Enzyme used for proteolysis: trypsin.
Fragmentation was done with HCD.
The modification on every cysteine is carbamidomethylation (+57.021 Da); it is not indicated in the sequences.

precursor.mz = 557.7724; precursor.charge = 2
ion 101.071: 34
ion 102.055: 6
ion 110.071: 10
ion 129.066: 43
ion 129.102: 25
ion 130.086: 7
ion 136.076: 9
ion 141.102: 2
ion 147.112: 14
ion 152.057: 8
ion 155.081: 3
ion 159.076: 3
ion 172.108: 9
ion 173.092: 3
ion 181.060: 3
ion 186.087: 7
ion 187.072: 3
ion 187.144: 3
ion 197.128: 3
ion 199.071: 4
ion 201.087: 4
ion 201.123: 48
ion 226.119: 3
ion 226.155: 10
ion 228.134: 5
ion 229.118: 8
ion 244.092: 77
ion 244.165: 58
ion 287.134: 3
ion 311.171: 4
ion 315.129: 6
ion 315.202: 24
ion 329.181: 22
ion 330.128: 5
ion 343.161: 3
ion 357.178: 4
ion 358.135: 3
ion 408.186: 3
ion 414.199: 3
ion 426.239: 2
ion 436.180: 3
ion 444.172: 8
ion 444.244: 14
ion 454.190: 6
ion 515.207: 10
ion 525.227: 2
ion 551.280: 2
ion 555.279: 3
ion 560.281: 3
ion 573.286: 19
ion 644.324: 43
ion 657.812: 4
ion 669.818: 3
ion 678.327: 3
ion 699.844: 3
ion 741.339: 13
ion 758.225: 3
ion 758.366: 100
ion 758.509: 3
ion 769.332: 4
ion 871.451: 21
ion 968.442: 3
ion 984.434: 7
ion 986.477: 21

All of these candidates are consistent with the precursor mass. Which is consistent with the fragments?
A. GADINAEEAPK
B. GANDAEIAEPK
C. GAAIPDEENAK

Choice A (GADINAEEAPK).

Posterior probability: 99%
Labelled peaks:
758.366 → y7+
244.092 → b3+
244.165 → y2+
201.123 → int. DI-CO
129.066 → b2+
644.324 → y6+
101.071 → a2+
129.102 → y1-H2O+
315.202 → y3+
329.181 → a4+
986.477 → y9+
871.451 → y8+
573.286 → y5+
444.244 → y4+
147.112 → y1+
741.339 → y7-NH3+
226.155 → y2-H2O+
229.118 → int. DI
444.172 → int. NAEE
186.087 → int. NA
130.086 → y1-NH3+
102.055 → imm(E)
454.190 → b5-NH3+
315.129 → int. NAE
330.128 → int. AEE
228.134 → int. IN
201.087 → int. AE
357.178 → b4+
187.072 → int. AD
343.161 → int. DIN
159.076 → int. AD-CO
414.199 → int. ADIN
555.279 → y5-H2O+
173.092 → int. AE-CO
525.227 → b6-NH3+